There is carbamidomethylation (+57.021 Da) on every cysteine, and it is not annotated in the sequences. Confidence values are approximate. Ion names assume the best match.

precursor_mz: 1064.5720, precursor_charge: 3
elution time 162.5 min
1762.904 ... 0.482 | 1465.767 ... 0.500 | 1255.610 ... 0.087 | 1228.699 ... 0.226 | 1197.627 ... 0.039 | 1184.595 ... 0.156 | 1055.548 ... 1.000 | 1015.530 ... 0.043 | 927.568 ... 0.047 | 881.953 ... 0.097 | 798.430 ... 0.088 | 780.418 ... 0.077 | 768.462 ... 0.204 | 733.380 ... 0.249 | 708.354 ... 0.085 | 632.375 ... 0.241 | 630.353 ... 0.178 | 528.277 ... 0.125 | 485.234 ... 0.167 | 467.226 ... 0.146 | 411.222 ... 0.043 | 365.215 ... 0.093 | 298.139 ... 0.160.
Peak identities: y6 = 630.353 | y10 = 1055.548 | y10²⁺ = 528.277 | y11 = 1184.595 | y12 = 1255.610 | y14 = 1465.767 | y14²⁺ = 733.380 | y17 = 1762.904 | y17²⁺ = 881.953 | y20²⁺ = 1015.530 | y24²⁺ = 1197.627 | b9 = 798.430 | b6-H2O = 485.234 | b9-H2O = 780.418 | internal PAE = 298.139 | internal AEPL = 411.222
Proposed sequence: AATTSAPVVPAPVPAVPAEPLAEPAQEPATSVR [good]
Theoretical neutral mass: 3190.6874 Da
Explained intensity: 77%
Bonds covered: 8 of 32
Source protein: Zinc finger/thioredoxin putative domain-containing protein (PP_4819, Q88DK6)
Position in protein: 51-83
Species: Pseudomonas putida
Stretches of unproven order: A1-V9, P10-V13, P14-V16, P17-E19, P20-L21, P24-E27, P28-R33

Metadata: The sample was obtained from Pseudomonas putida KT2440. Recorded for this sample: strain: PaW85 (KT2440 isogenic); material: whole cells; genotype: wild type; medium: M9 glucose + casamino acids; time: mid-log phase. The digesting enzyme was trypsin. The peptides were measured on LTQ Orbitrap XL.